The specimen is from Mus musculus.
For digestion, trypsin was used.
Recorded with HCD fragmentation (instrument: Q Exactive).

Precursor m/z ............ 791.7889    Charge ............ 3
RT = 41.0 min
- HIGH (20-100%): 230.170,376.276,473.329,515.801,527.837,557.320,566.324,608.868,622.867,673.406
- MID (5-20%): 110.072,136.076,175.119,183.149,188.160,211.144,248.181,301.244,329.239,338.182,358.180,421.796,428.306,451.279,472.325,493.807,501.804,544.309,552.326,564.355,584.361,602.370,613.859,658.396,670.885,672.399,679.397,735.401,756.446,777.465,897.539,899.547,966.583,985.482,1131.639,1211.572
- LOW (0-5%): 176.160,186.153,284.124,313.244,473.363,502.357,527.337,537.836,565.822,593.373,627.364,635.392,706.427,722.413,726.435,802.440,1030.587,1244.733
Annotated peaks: 183.149 internal-PL-CO, 211.144 internal-PL, 230.170 cleaved tag, 358.180 internal-PLM[Oxidation], 376.276 y1, 451.279 b4++, 473.329 y2, 515.801 b5++, 557.320 b6-H2O++, 566.324 b6++, 584.361 y3-H2O, 602.370 y3, 613.859 b7-H2O++, 622.867 b7++, 672.399 b8++, 673.406 y4, 756.446 y5-CH4SO, 777.465 b10++, 802.440 y5-H2O, 966.583 y7-CH4SO, 1030.587 b5, 1131.639 b6, 1244.733 b7
Call: [TMT6plex]-NK[TMT6plex]AEETIVPLM[Oxidation]AEPK[TMT6plex]
Match probability: 0.90
Formula: C97[13C]12H184N21[15N]3O31S
Backbone bonds with an ion: 10 of 14
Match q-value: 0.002
Order not shown by the fragments: N1-E4, P9-L10